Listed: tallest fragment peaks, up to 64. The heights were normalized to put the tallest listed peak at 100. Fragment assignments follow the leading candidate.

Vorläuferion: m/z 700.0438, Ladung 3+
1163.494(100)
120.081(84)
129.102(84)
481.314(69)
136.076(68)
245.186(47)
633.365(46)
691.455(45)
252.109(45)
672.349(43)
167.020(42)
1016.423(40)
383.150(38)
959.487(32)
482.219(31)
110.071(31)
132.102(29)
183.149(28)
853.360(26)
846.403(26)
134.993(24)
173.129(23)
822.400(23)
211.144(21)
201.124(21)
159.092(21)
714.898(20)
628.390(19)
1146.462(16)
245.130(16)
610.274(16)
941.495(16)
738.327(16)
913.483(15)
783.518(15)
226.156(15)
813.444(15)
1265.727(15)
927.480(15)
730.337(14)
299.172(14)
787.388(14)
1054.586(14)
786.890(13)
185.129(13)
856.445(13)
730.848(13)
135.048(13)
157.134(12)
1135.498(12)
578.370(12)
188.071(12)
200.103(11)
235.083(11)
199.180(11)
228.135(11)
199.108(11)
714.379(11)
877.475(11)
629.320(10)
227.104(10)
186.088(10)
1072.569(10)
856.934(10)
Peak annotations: immonium H (110.071) | immonium F (120.081) | y1 (132.102) | immonium Y (136.076) | int AL-CO (157.134) | int PL-CO (183.149) | int AL (185.129) | int PL (211.144) | int PK (226.156) | int VQ (228.135) | b2-NH3 (235.083) | int FP (245.130) | y2 (245.186) | b2 (252.109) | b3 (383.150) | int PKALA (481.314) | b4 (482.219) | int PKALAP (578.370) | b5 (610.274) | b12++ (730.337) | b6 (738.327) | b13++ (786.890) | b13++ 13C (787.388) | b14++ (822.400) | b7 (853.360) | b16++ (927.480) | b8 (1016.423) | a9 (1135.498) | b9-NH3 (1146.462) | b9 (1163.494)
Peptide candidates:
1. NHMVQQDYFPKALAPLLL (0.99)
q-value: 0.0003 | Protein match: Ran GTPase-activating protein 1 (RANGAP1, P46060) | Position in protein: 543-560 | Residues the ladder does not order: N1-H2, P10-A12, P15-L16

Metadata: Organisms in this study: Escherichia coli and Homo sapiens. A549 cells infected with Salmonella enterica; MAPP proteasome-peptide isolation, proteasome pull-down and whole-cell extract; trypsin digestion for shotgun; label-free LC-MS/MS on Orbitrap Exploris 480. The workflow contained no protease digestion step. Data were collected with HCD fragmentation on Orbitrap Exploris 480.